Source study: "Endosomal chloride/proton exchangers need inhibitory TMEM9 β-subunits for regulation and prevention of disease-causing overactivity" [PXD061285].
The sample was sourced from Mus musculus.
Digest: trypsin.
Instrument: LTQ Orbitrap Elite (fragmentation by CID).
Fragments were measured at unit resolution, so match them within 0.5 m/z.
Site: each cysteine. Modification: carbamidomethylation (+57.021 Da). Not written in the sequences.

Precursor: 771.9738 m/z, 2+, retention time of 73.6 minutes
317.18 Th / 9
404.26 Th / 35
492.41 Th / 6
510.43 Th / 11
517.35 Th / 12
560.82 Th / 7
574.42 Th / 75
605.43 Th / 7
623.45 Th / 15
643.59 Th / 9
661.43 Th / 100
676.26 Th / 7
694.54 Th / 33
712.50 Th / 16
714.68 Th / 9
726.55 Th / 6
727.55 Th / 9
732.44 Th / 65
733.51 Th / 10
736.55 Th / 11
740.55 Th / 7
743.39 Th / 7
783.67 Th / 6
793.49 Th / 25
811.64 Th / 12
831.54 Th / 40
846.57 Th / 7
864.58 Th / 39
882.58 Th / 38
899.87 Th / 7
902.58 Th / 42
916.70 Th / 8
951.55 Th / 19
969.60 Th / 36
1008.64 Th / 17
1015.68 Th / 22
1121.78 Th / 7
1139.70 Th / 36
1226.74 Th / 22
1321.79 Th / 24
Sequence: TITLVLAVASGLSLGK (99%)
Modifications: none | Calculated monoisotopic mass: 1541.9392 Da | Share of listed intensity explained: 89% | Bonds covered: 9 of 15 | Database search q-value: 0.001 | From protein: H(+)/Cl(-) exchange transporter 3 (Clcn3, P51791) | Organism: Mus musculus
Peak identities: y3 317.18, y4 404.26, y5 517.35, y6 574.42, y7 661.43, y8 732.44, y9 831.54, y10 902.58, y11 1015.68, b7 712.50, b8 811.64, b9 882.58, b10 969.60, b12 1139.70, b13 1226.74, y13-18^2+ 605.43, b5-18 510.43, b6-18 623.45, b7-18 694.54, b8-18 793.49, b9-18 864.58, b10-18 951.55, b11-18 1008.64, b12-18 1121.78, b14-18 1321.79, a8 783.67, y8 isotope 733.51